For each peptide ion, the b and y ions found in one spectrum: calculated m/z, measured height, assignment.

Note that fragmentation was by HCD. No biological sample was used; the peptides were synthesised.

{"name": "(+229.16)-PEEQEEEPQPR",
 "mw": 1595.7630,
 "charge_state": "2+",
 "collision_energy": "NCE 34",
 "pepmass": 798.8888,
 "data": {"175.119": [0.050, "y1"], "272.172": [0.170, "y2"], "400.230": [0.010, "y3"], "456.266": [0.220, "b2"], "497.283": [1.000, "y4"], "585.308": [0.160, "b3"], "626.326": [0.210, "y5"], "713.367": [0.090, "b4"], "755.368": [0.120, "y6"], "842.409": [0.140, "b5"], "884.411": [0.040, "y7"], "971.452": [0.170, "b6"], "1012.469": [0.060, "y8"], "1100.495": [0.350, "b7"], "1141.512": [0.060, "y9"], "1270.555": [0.020, "y10"], "1325.606": [0.060, "b9"]}}

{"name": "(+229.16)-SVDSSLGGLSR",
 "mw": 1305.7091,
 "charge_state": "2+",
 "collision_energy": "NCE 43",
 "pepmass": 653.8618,
 "data": {"175.119": [0.680, "y1"], "262.151": [0.140, "y2"], "317.202": [0.600, "b1"], "345.201": [0.020, "y7++"], "375.235": [0.050, "y3"], "416.271": [0.200, "b2"], "432.257": [0.070, "y4"], "489.278": [0.130, "y5"], "531.298": [0.820, "b3"], "602.362": [0.110, "y6"], "618.330": [0.210, "b4"], "689.394": [0.090, "y7"], "705.362": [0.460, "b5"], "776.426": [1.000, "y8"], "818.446": [0.110, "b6"], "875.467": [0.140, "b7"], "891.453": [0.200, "y9"], "932.489": [0.390, "b8"], "990.521": [0.060, "y10"], "1045.573": [0.030, "b9"]}}

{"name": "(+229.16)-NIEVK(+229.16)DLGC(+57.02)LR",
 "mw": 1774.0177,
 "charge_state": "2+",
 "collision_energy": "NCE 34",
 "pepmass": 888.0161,
 "data": {"175.119": [0.230, "y1"], "288.203": [0.040, "y2"], "344.213": [0.370, "b1"], "448.234": [0.030, "y3"], "457.297": [0.130, "b2"], "505.255": [0.080, "y4"], "579.350": [0.190, "b6++"], "586.340": [0.260, "b3"], "595.350": [0.060, "y8++"], "618.339": [1.000, "y5"], "664.403": [0.030, "b8++"], "685.408": [0.080, "b4"], "733.366": [0.090, "y6"], "744.418": [0.050, "b9++"], "800.960": [0.030, "b10++"], "1042.666": [0.050, "b5"], "1157.693": [0.240, "b6"], "1189.693": [0.080, "y8"], "1431.819": [0.070, "y10"], "1600.913": [0.120, "b10"]}}

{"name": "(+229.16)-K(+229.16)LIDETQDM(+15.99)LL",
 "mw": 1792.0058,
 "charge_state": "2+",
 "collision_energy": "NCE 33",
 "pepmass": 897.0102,
 "data": {"245.186": [0.020, "y2"], "392.221": [0.020, "y3"], "529.337": [0.060, "b5++"], "579.860": [0.050, "b6++"], "587.428": [0.050, "b1"], "643.890": [0.100, "b7++"], "700.512": [0.030, "b2"], "701.403": [1.000, "b8++"], "774.921": [0.630, "b9++"], "813.596": [0.040, "b3"], "831.463": [0.220, "b10++"], "928.623": [0.080, "b4"], "1057.666": [0.040, "b5"], "1158.714": [0.040, "b6"], "1286.772": [0.040, "b7"], "1401.799": [0.040, "b8"]}}

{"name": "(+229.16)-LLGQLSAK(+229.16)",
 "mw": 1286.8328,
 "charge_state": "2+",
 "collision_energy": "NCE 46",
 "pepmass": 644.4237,
 "data": {"343.254": [1.000, "b1"], "376.276": [0.390, "y1"], "447.313": [0.230, "y2"], "456.338": [0.340, "b2"], "513.360": [0.330, "b3"], "534.345": [0.370, "y3"], "641.418": [0.460, "b4"], "647.429": [0.190, "y4"], "754.502": [0.110, "b5"], "775.488": [0.030, "y5"], "832.509": [0.130, "y6"], "841.534": [0.080, "b6"], "912.572": [0.010, "b7"], "945.593": [0.060, "y7"]}}

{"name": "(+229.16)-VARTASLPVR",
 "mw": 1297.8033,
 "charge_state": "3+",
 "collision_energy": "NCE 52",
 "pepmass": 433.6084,
 "data": {"175.119": [1.000, "y1"], "186.124": [0.100, "y3++"], "274.187": [0.080, "y2"], "278.692": [0.120, "b3++"], "329.239": [0.440, "b1"], "364.734": [0.040, "b5++"], "371.240": [0.270, "y3"], "400.276": [0.210, "b2"], "408.250": [0.180, "b6++"], "484.324": [0.040, "y4"], "571.356": [0.090, "y5"], "642.393": [0.070, "y6"], "728.462": [0.020, "b5"], "743.441": [0.120, "y7"], "815.494": [0.040, "b6"]}}

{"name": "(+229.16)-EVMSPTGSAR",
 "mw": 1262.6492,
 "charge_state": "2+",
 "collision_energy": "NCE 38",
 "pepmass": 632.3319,
 "data": {"175.119": [0.700, "y1"], "246.156": [0.090, "y2"], "333.188": [0.030, "y3"], "359.213": [0.950, "b1"], "390.210": [0.090, "y4"], "458.281": [0.550, "b2"], "491.257": [0.030, "y5"], "588.310": [0.330, "y6"], "589.322": [0.640, "b3"], "675.342": [0.320, "y7"], "676.354": [1.000, "b4"], "806.383": [0.420, "y8"], "874.454": [0.140, "b6"], "905.451": [0.520, "y9"], "931.476": [0.140, "b7"], "1018.508": [0.150, "b8"], "1089.545": [0.140, "b9"]}}

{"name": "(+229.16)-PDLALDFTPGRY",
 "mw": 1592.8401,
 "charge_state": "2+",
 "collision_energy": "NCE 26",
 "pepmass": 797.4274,
 "data": {"442.250": [0.570, "b2"], "492.257": [0.140, "y4"], "555.334": [0.080, "b3"], "593.304": [0.040, "y5"], "626.371": [0.080, "b4"], "706.890": [0.250, "b11++"], "739.455": [0.080, "b5"], "740.373": [1.000, "y6"], "854.482": [0.910, "b6"], "968.484": [0.040, "y8"], "1001.551": [0.030, "b7"], "1039.521": [0.050, "y9"], "1102.598": [0.100, "b8"], "1152.605": [0.170, "y10"]}}

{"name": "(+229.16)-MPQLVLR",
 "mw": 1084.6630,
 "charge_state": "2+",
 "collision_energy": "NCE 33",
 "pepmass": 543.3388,
 "data": {"175.119": [0.810, "y1"], "288.203": [0.050, "y2"], "361.211": [0.940, "b1"], "363.237": [0.050, "y6++"], "387.271": [0.030, "y3"], "500.355": [0.040, "y4"], "586.322": [0.340, "b3"], "628.414": [0.020, "y5"], "699.406": [0.430, "b4"], "725.467": [1.000, "y6"], "798.474": [0.430, "b5"], "911.559": [0.210, "b6"]}}

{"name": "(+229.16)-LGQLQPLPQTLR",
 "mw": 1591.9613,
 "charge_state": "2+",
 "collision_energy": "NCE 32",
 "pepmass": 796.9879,
 "data": {"175.119": [0.330, "y1"], "288.203": [0.060, "y2"], "343.254": [0.440, "b1"], "389.251": [0.050, "y3"], "400.276": [0.180, "b2"], "517.309": [0.030, "y4"], "528.334": [0.460, "b3"], "614.362": [0.340, "y5"], "641.418": [0.400, "b4"], "727.446": [0.040, "y6"], "769.477": [1.000, "b5"], "824.499": [0.910, "y7"], "866.530": [0.060, "b6"], "952.557": [0.320, "y8"], "979.614": [0.670, "b7"], "1065.641": [0.270, "y9"], "1193.700": [0.110, "y10"], "1204.725": [0.070, "b9"], "1250.722": [0.650, "y11"], "1305.773": [0.060, "b10"], "1418.857": [0.120, "b11"]}}

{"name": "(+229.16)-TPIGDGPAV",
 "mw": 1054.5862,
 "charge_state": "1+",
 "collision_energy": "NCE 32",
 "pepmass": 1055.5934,
 "data": {"286.176": [0.070, "y3"], "331.218": [0.600, "b1"], "343.198": [0.060, "y4"], "428.271": [0.020, "b2"], "515.246": [0.080, "y6"], "541.355": [0.260, "b3"], "598.376": [0.110, "b4"], "628.330": [0.020, "y7"], "713.403": [1.000, "b5"], "725.383": [0.460, "y8"], "770.425": [0.180, "b6"], "867.477": [0.030, "b7"], "938.514": [0.130, "b8"]}}

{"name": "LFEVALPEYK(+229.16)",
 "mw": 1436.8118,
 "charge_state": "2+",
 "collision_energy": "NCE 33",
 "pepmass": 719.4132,
 "data": {"261.160": [0.110, "b2"], "376.276": [0.090, "y1"], "390.202": [0.130, "b3"], "439.763": [0.020, "y5++"], "489.271": [0.040, "b4"], "539.339": [0.100, "y2"], "560.308": [0.090, "b5"], "668.382": [0.030, "y3"], "673.392": [0.020, "b6"], "765.434": [1.000, "y4"], "878.518": [0.110, "y5"], "949.556": [0.110, "y6"], "1048.624": [0.030, "y7"]}}

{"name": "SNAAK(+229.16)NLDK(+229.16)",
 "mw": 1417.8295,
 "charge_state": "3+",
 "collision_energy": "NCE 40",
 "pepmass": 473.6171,
 "data": {"202.082": [0.770, "b2"], "273.119": [0.230, "b3"], "376.276": [1.000, "y1"], "491.303": [0.870, "y2"], "538.347": [0.150, "y5++"], "573.866": [0.150, "y6++"], "604.387": [0.170, "y3"], "609.385": [0.060, "y7++"], "701.414": [0.090, "b5"], "718.430": [0.190, "y4"], "815.457": [0.030, "b6"]}}